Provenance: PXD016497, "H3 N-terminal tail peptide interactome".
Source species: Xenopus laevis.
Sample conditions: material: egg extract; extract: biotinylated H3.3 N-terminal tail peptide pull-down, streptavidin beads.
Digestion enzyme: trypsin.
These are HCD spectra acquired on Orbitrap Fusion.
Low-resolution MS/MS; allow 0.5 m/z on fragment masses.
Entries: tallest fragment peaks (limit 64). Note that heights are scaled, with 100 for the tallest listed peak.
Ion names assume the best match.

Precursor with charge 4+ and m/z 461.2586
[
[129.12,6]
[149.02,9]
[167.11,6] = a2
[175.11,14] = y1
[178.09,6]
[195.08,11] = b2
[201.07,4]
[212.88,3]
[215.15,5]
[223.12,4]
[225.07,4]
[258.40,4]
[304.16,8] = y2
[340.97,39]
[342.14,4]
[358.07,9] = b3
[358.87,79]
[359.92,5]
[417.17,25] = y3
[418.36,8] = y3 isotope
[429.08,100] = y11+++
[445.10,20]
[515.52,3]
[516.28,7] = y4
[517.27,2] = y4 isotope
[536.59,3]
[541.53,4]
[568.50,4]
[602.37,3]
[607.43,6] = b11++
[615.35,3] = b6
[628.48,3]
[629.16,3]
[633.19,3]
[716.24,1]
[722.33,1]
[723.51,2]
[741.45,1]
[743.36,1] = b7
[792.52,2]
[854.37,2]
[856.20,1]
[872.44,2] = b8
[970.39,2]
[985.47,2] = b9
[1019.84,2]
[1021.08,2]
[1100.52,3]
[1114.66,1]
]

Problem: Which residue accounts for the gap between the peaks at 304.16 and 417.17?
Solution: Observed difference: 113.01. Matching residue: leucine or isoleucine (L/I). Residue mass: 113.08.

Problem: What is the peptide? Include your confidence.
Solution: GHYTVGKEIIDLVLER (0.99)